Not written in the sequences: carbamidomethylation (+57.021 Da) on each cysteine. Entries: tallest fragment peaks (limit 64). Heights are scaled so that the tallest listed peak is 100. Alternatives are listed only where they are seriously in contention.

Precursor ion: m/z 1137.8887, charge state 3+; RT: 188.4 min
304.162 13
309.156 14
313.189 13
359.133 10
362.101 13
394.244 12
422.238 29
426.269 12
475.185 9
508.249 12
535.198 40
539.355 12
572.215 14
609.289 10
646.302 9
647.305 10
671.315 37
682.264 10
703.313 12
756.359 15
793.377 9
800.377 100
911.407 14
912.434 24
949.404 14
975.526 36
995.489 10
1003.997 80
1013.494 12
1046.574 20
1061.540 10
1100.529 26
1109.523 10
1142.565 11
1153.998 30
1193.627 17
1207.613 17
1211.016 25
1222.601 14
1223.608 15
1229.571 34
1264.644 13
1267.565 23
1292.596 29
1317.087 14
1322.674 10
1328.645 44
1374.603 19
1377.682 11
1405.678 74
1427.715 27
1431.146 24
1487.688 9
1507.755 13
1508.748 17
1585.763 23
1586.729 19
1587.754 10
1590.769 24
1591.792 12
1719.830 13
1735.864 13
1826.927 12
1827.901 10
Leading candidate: LGEHAYPFTFEIPPNLPCSVTLQPGPEDTGK (confidence 90%)
PTMs: only the fixed ones
Elemental formula: C155H231N37O48S
Theoretical neutral mass: 3410.6493 Da
Precursor error: -1.5 ppm
Protein: Beta-arrestin-1 (ARRB1, P49407)
Organism: Homo sapiens
Ion assignments:
304.162 13 n/a
309.156 14 internal PPN
313.189 13 n/a
359.133 10 n/a
362.101 13 n/a
394.244 12 n/a
422.238 29 internal IPPN
426.269 12 n/a
475.185 9 n/a
508.249 12 b5
535.198 40 n/a
539.355 12 n/a
572.215 14 n/a
609.289 10 n/a
646.302 9 y6
647.305 10 n/a
671.315 37 b6
682.264 10 n/a
703.313 12 n/a
756.359 15 n/a
793.377 9 y15(2+)
800.377 100 y8
911.407 14 y9-NH3
912.434 24 n/a
949.404 14 n/a
975.526 36 n/a
995.489 10 y19-NH3(2+)
1003.997 80 y19(2+)
1013.494 12 n/a
1046.574 20 n/a
1061.540 10 n/a
1100.529 26 n/a
1109.523 10 n/a
1142.565 11 y11
1153.998 30 n/a
1193.627 17 n/a
1207.613 17 n/a
1211.016 25 n/a
1222.601 14 n/a
1223.608 15 y12-H2O
1229.571 34 n/a
1264.644 13 n/a
1267.565 23 n/a
1292.596 29 b11
1317.087 14 n/a
1322.674 10 n/a
1328.645 44 n/a
1374.603 19 n/a
1377.682 11 a12
1405.678 74 b12
1427.715 27 n/a
1431.146 24 n/a
1487.688 9 n/a
1507.755 13 n/a
1508.748 17 n/a
1585.763 23 y15
1586.729 19 n/a
1587.754 10 n/a
1590.769 24 n/a
1591.792 12 n/a
1719.830 13 n/a
1735.864 13 n/a
1826.927 12 b16
1827.901 10 n/a

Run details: This sample is of Homo sapiens origin. Recorded for this sample: strain: LoVo. The protease here was trypsin. The fragmentation method was HCD.